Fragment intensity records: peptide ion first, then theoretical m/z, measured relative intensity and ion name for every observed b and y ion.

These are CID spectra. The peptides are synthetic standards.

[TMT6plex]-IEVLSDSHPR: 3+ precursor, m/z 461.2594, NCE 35
175.12	120	y_1
205.12	40	y_3(2+)
248.63	220	y_4(2+)
272.17	460	y_2
306.15	70	y_5(2+)
343.25	170	b_1
349.66	300	y_6(2+)
406.21	150	y_7(2+)
409.23	190	y_3
472.30	280	b_2
496.26	250	y_4
520.26	20	y_9(2+)
555.80	230	b_8(2+)
571.37	999	b_3
604.33	40	b_9(2+)
611.29	360	y_5
684.45	320	b_4
698.32	759	y_6
771.48	40	b_5
811.41	40	y_7
886.51	120	b_6
973.54	80	b_7

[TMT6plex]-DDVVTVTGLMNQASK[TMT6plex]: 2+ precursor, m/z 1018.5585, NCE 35
345.20	120	b_1
376.28	90	y_1
460.22	799	b_2
463.31	170	y_2
534.34	150	y_3
559.29	470	b_3
658.36	529	b_4
662.40	110	y_4
759.41	380	b_5
776.45	320	y_5
858.48	390	b_6
907.49	420	y_6
959.52	270	b_7
1077.59	579	y_8
1129.63	270	b_9
1178.64	999	y_9
1260.67	150	b_10
1277.71	330	y_10
1374.71	80	b_11
1378.76	639	y_11
1477.82	300	y_12
1502.77	80	b_12
1573.81	70	b_13
1576.89	270	y_13
1660.84	50	b_14
1691.92	100	y_14

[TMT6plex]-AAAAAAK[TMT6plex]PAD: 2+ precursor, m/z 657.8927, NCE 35
301.21	100	b_1
302.13	50	y_3
372.24	140	b_2
436.76	10	y_7(2+)
443.28	170	b_3
472.27	10	y_8(2+)
507.33	999	b_7(2+)
507.79	500	y_9(2+)
514.32	180	b_4
555.86	70	b_8(2+)
585.36	250	b_5
591.37	559	b_9(2+)
730.43	110	y_5
801.47	140	y_6
872.50	140	y_7
943.54	110	y_8
1013.65	60	b_7
1014.58	150	y_9

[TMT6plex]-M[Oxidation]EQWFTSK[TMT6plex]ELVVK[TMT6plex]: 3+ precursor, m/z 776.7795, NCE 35
376.28	500	y_1
475.34	500	y_2
574.41	500	y_3
687.50	500	y_4
821.42	500	b_9(2+)
912.05	999	y_11(2+)
927.50	500	b_11(2+)
977.03	999	b_12(2+)

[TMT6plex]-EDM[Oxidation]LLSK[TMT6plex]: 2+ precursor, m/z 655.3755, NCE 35
359.21	190	b_1
376.28	200	y_1
463.31	310	y_2
474.24	999	b_2
476.27	50	y_6(2+)
576.39	230	y_3
621.28	70	b_3
689.48	140	y_4
734.36	90	b_4
836.51	350	y_5
847.44	150	b_5
934.48	60	b_6
951.54	100	y_6

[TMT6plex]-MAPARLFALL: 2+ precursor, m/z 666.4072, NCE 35
245.19	20	y_2
361.21	300	b_1
378.72	140	b_5(2+)
432.25	290	b_2
435.27	40	b_6(2+)
486.31	20	y_9(2+)
508.80	140	b_7(2+)
529.30	20	b_3
544.32	470	b_8(2+)
600.34	999	b_4
732.48	20	y_6
756.44	30	b_5
803.51	10	y_7
869.52	10	b_6
900.57	639	y_8
971.60	559	y_9
1016.59	40	b_7
1087.63	120	b_8
1200.71	30	b_9

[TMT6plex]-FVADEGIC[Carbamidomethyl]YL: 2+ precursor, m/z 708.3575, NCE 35
295.17	276	y_2
377.24	21	b_1
455.20	595	y_3
476.31	64	b_2
547.34	106	b_3
568.28	21	y_4
625.30	85	y_5
662.37	106	b_4
754.34	64	y_6
791.41	149	b_5
848.44	106	b_6
869.37	85	y_7
940.41	43	y_8
961.52	999	b_7
1121.55	680	b_8
1284.61	21	b_9

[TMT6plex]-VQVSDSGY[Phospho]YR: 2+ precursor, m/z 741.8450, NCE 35
329.24	110	b_1
338.18	20	y_2
457.30	150	b_2
556.37	110	b_3
577.73	20	y_9(2+)
581.21	30	y_3
638.23	70	y_4
643.40	160	b_4
725.27	999	y_5
758.42	739	b_5
840.29	70	y_6
845.46	40	b_6
902.48	10	b_7
927.32	110	y_7
1026.39	70	y_8
1145.51	40	b_8
1154.45	10	y_9
1308.57	60	b_9

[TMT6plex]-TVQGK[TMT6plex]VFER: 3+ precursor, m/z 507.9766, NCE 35
175.12	130	y_1
304.16	10	y_2
331.22	30	b_1
430.29	50	b_2
451.23	20	y_3
482.79	40	y_6(2+)
486.82	230	b_5(2+)
536.35	290	b_6(2+)
546.82	30	y_7(2+)
550.30	20	y_4
558.34	30	b_3
596.36	120	y_8(2+)
609.88	280	b_7(2+)
674.41	999	b_8(2+)
1191.70	10	y_8

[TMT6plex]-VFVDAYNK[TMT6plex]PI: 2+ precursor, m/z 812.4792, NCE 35
329.24	140	b_1
476.31	150	b_2
575.38	110	b_3
586.41	40	y_3
690.40	609	b_4
698.41	999	b_8(2+)
700.46	90	y_4
746.93	60	b_9(2+)
761.44	110	b_5
863.52	100	y_5
924.50	90	b_6
934.56	500	y_6
1038.55	110	b_7
1049.58	200	y_7
1148.65	110	y_8
1295.72	260	y_9
1395.80	20	b_8

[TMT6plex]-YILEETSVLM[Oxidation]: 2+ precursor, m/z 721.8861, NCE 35
279.14	519	y_2
378.21	65	y_3
465.24	78	y_4
506.32	26	b_2
566.29	78	y_5
619.40	52	b_3
695.33	52	y_6
748.44	78	b_4
824.37	39	y_7
877.49	117	b_5
937.45	13	y_8
978.53	156	b_6
1065.57	169	b_7
1164.64	999	b_8
1277.72	558	b_9

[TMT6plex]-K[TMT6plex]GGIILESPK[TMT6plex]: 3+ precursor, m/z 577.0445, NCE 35
237.17	60	y_2(2+)
280.68	40	y_3(2+)
294.22	20	b_1(2+)
322.73	20	b_2(2+)
351.24	190	b_3(2+)
376.28	240	y_1
407.78	619	b_4(2+)
464.32	999	b_5(2+)
473.33	769	y_2
520.87	809	b_6(2+)
543.34	20	y_8(2+)
560.36	480	y_3
585.39	629	b_7(2+)
587.43	20	b_1
628.90	589	b_8(2+)
677.43	30	b_9(2+)
689.40	420	y_4
701.47	20	b_3
802.49	320	y_5
814.56	80	b_4
915.57	110	y_6
927.64	80	b_5
1040.72	30	b_6
1142.70	10	y_9
1169.77	30	b_7
1256.80	30	b_8

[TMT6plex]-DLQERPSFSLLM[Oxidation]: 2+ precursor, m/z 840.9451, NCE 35
345.20	111	b_1
645.34	111	b_9(2+)
668.85	55	y_11(2+)
701.88	444	b_10(2+)
715.38	111	b_4
758.42	999	b_11(2+)
810.41	389	y_7
871.48	111	b_5
966.51	55	y_8
1336.69	111	y_11